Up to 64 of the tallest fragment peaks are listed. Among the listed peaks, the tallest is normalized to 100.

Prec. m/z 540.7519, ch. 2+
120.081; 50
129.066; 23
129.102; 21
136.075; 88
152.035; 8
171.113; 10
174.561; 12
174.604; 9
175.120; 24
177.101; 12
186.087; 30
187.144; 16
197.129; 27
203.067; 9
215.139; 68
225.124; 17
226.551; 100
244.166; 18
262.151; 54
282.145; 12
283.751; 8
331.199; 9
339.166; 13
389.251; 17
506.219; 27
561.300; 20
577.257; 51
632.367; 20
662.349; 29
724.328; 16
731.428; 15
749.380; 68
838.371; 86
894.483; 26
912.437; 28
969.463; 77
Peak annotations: 120.08 = immonium F; 175.12 = y(1); 215.14 = a(2); 225.12 = b(2)-H2O; 262.15 = y(2); 282.15 = b(3)-H2O; 339.17 = b(4)-H2O; 506.22 = y(4); 577.26 = y(5); 724.33 = y(6); 838.37 = y(8)
Candidate: EIGGFAEDSR, 99%
Chemical formula: C45H69N13O18; Precursor mass error: +0.8 ppm; Matched intensity: 37%; Backbone bonds with an ion: 6 of 9; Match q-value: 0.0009; Precursor neutral mass: 1079.489 Da; Stretches of unproven order: E1-I2, E7-D8
Probably co-isolated: GQYVSLTSPK [z=2] - 186.09 = b(2); 244.17 = y(2); 331.20 = y(3); 632.37 = y(6); 731.43 = y(7); 749.38 = b(7)

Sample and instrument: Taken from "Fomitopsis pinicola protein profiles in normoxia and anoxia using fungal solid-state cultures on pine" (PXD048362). Sample source (organism): Fomitopsis pinicola. Enzyme used for proteolysis: trypsin. Instrument = Orbitrap Exploris 480.